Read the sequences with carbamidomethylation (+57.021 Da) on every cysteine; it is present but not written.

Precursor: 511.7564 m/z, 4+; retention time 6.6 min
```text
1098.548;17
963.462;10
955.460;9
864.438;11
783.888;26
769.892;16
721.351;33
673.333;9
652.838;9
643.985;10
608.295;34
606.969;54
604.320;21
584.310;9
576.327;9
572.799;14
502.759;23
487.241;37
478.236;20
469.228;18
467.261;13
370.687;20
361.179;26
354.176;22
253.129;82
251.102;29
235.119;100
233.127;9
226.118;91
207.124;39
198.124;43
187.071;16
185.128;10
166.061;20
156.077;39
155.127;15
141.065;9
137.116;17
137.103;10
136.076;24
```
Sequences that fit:
#1 PQPQQLHPYPHPHPHPH (confidence 90%)
PTMs: none; Chemical formula: C95H130N30O22; Matched intensity: 65%; Cleavages seen: 7 of 16; Source protein: Pleckstrin homology-like domain family A member 1 (PHLDA1, Q8WV24); Protein positions: 343-359; Precursor neutral mass: 2042.996 Da; Stretches of unproven order: P1-Q2, P3-H7, P8-Y9, P10-H11, P12-H13, P14-H15
Fragment ions: imm(Y) at 136.076; y1 at 156.077; a2 at 198.124; b2 at 226.118; y2-H2O at 235.119; y2 at 253.129; internal QPQ at 354.176; y6²⁺ at 361.179; internal PQQL at 467.261; y4-H2O at 469.228; y8²⁺ at 478.236; y4 at 487.241; internal PQQLH at 604.320; y15³⁺ at 606.969; y10²⁺ at 608.295; y6 at 721.351; y8 at 955.460

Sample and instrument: Species of origin: Homo sapiens. The sample: strain: RPE-1; material: cells. MS/MS fragmentation: HCD.